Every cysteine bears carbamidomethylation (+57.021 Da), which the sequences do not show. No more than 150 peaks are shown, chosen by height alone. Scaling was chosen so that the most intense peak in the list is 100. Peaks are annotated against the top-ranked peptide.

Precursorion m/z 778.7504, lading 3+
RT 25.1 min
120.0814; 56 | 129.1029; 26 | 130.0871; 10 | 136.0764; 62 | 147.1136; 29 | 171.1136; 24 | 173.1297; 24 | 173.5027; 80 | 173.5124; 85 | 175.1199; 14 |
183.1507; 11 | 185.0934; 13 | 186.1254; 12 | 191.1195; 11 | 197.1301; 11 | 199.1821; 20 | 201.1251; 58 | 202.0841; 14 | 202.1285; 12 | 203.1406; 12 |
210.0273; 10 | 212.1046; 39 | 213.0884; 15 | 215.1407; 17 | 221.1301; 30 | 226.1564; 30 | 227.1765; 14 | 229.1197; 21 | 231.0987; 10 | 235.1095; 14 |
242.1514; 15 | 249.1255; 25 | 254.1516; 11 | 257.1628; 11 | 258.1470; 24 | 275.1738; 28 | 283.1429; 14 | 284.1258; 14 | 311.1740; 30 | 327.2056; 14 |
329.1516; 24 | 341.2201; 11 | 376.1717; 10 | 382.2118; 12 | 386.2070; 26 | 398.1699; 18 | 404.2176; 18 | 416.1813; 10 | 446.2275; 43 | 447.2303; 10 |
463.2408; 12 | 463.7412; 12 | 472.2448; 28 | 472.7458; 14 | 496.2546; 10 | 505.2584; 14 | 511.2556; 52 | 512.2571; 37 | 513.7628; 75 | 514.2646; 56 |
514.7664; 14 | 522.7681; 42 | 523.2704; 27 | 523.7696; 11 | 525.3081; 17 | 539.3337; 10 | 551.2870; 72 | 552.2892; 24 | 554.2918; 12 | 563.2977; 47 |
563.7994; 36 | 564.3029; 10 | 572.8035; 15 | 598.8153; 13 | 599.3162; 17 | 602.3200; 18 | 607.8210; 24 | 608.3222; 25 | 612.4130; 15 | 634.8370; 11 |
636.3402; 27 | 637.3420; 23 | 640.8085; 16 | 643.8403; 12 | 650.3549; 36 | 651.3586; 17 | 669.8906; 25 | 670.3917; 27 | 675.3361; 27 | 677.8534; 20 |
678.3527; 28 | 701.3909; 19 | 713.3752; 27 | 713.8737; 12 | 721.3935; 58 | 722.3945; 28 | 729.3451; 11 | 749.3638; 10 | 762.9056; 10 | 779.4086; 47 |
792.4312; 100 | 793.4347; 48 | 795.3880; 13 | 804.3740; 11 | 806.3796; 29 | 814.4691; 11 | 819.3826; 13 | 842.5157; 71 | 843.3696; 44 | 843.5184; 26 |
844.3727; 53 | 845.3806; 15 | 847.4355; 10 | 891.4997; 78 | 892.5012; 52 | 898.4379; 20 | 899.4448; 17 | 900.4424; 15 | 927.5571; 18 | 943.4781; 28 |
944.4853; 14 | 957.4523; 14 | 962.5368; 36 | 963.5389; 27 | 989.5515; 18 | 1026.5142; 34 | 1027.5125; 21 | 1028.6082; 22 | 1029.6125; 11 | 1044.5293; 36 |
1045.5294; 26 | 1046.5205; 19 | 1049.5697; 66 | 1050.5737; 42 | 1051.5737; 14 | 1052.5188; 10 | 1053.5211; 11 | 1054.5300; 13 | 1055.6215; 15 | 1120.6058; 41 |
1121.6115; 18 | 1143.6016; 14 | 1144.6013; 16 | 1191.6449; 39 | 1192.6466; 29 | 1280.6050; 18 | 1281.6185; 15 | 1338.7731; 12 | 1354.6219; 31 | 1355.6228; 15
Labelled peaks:
ion	m/z
immonium F	120.0814
y1-H2O	129.1029
y1-NH3	130.0871
y1	147.1136
a2	171.1136
internal-TV-CO	173.1297
internal-TV	201.1251
internal-TV+i	202.1285
internal-TE-H2O	213.0884
internal-PK	226.1564
internal-TE	231.0987
internal-VAA	242.1514
b5-H2O²⁺	254.1516
y2-H2O	257.1628
y2-NH3	258.1470
y2	275.1738
b3	327.2056
internal-VAAV	341.2201
y3-H2O	386.2070
y3	404.2176
internal-AVFE	447.2303
b9-H2O²⁺	463.2408
b9-H2O²⁺+i	463.7412
b9²⁺	472.2448
b9²⁺+i	472.7458
b10-H2O²⁺	513.7628
b10-H2O²⁺+i	514.2646
b10-H2O²⁺+2i	514.7664
b10²⁺	522.7681
b10²⁺+i	523.2704
b10²⁺+2i	523.7696
b5	525.3081
y4	551.2870
y4+i	552.2892
b11-H2O²⁺	563.2977
b11-H2O²⁺+i	563.7994
b11-H2O²⁺+2i	564.3029
b12-H2O²⁺	598.8153
b12-H2O²⁺+i	599.3162
b12²⁺	607.8210
b12²⁺+i	608.3222
y5	650.3549
y5+i	651.3586
b14-H2O²⁺	677.8534
b14-H2O²⁺+i	678.3527
y6	721.3935
y6+i	722.3945
b16-H2O²⁺	762.9056
y7	792.4312
y7+i	793.4347
y8	891.4997
y8+i	892.5012
b9	943.4781
b9+i	944.4853
y9	962.5368
y9+i	963.5389
b10-H2O	1026.5142
b10-H2O+i	1027.5125
b10	1044.5293
b10+i	1045.5294
y10	1049.5697
y10+i	1050.5737
y10+2i	1051.5737
y11	1120.6058
y11+i	1121.6115
b11	1143.6016
b11+i	1144.6013
y12	1191.6449
y12+i	1192.6466
Possible peptides:
1. TPKPTSTTETVAASAVAAVFEQK: 0.99
Calculated mass: 2333.2115 Da | Explained intensity: 53% | Backbone bonds with an ion: 16 of 22 | Organism: Saccharomyces cerevisiae | Termini: one end was not made by the enzyme

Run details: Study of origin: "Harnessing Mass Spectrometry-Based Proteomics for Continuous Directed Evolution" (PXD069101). Species of origin: Saccharomyces cerevisiae. Recorded for this sample: method: nano C18 LC, Orbitrap Fusion DDA, label-free. Protease for the digest: trypsin. Spectra were acquired by HCD fragmentation.